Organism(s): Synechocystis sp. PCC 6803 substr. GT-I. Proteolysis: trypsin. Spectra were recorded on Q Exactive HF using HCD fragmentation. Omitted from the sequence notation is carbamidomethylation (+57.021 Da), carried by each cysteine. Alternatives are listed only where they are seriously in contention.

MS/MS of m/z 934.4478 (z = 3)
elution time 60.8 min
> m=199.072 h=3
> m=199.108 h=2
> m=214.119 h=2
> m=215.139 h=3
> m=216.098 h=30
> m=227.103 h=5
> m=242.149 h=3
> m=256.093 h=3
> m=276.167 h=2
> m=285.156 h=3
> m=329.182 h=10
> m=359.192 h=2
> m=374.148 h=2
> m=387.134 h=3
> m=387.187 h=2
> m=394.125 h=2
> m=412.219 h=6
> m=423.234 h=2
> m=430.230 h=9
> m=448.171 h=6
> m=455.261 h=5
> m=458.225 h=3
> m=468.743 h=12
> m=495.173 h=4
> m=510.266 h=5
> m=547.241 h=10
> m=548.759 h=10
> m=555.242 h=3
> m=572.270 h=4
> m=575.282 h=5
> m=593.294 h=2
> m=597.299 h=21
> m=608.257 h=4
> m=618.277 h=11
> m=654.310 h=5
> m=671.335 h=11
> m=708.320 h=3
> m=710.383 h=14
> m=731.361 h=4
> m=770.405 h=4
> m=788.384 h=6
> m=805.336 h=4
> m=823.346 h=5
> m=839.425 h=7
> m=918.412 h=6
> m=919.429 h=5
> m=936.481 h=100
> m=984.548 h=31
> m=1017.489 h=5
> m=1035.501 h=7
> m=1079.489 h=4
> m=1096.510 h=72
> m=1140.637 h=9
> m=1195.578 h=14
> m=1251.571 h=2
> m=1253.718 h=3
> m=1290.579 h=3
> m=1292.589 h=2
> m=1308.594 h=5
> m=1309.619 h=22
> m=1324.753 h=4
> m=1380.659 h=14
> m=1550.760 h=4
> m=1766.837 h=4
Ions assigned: 276.167 [y2], 423.234 [y3], 510.266 [y4], 597.299 [y5], 710.383 [y6], 839.425 [y7], 936.481 [y8], 468.743 [y8^2], 1096.510 [y9], 548.759 [y9^2], 1195.578 [y10], 1309.619 [y11], 1380.659 [y12], 1550.760 [y14], 1766.837 [y16], 216.098 [b2], 329.182 [b3], 430.230 [b4], 593.294 [b5], 708.320 [b6], 823.346 [b7], 1035.501 [b9], 1251.571 [b11], 1308.594 [b12], 1079.489 [y9-NH3], 1292.589 [y11-NH3], 199.072 [b2-NH3], 412.219 [b4-H2O], 575.282 [b5-H2O], 805.336 [b7-H2O], 918.412 [b8-H2O], 1017.489 [b9-H2O], 1290.579 [b12-H2O], 199.108 [int(PE-CO)], 214.119 [int(NV)], 215.139 [int(LT)], 227.103 [int(PE)], 242.149 [int(QL)], 285.156 [int(ANV)], 374.148 [int(NVC)], 387.134 [int(CPE)], 387.187 [int(N[+0.9840]TGL)], 394.125 [int(YDD)], 495.173 [int(TYDD)]
Leading candidate: SQLTYDDIVN[+0.9840]TGLANVCPEISSFTR, probability 99%
Modified residues: deamidation on N10
Matched intensity: 77%
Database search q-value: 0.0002
Residues the ladder does not order: S1-Q2, I8-V9, N10-T11, T24-R25